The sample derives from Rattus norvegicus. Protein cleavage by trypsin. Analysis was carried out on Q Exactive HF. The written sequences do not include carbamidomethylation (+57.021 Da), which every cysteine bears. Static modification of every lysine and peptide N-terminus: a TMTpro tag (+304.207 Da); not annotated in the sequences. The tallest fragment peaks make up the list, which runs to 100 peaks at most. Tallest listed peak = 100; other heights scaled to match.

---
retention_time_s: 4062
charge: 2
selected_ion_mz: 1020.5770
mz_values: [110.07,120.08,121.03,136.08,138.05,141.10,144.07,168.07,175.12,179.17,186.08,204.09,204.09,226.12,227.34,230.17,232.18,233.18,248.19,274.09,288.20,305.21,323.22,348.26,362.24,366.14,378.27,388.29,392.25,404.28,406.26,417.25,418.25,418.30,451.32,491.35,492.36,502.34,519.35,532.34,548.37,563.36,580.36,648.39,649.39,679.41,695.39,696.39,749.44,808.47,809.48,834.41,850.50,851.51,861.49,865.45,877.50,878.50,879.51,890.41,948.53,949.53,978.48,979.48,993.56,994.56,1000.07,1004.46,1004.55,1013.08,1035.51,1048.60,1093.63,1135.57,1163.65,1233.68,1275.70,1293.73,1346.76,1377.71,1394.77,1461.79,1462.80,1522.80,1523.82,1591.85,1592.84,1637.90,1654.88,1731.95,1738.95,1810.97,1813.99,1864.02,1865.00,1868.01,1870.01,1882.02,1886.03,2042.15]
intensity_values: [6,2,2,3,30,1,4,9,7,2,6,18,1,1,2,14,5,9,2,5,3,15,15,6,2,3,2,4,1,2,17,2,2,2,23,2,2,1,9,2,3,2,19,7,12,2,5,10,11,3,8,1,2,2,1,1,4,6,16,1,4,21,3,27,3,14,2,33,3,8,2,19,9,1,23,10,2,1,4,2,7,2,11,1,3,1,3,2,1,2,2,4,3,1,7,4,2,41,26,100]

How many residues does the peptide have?
It has 13 residues.

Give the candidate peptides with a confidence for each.
TIETQAVNALDEK
Confidence in the match: 99%

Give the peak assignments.
451.32  y1
580.36  y2
695.39  y3
808.47  y4
879.51  y5
993.56  y6
1163.65  y8
406.26  b1
519.35  b2
648.39  b3
749.44  b4
877.50  b5
948.53  b6
378.27  a1
491.35  a2
305.21  intact tag

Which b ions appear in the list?
b1, b2, b3, b4, b5 and b6.

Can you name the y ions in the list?
y1, y2, y3, y4, y5, y6 and y8.

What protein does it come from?
Leucine zipper transcription factor-like protein 1 (Lztfl1, Q562C6), residues 170 to 182.

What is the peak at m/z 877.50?
mz=877.50; ion=b5; description=the first 5 residues (TIETQ), charge 1+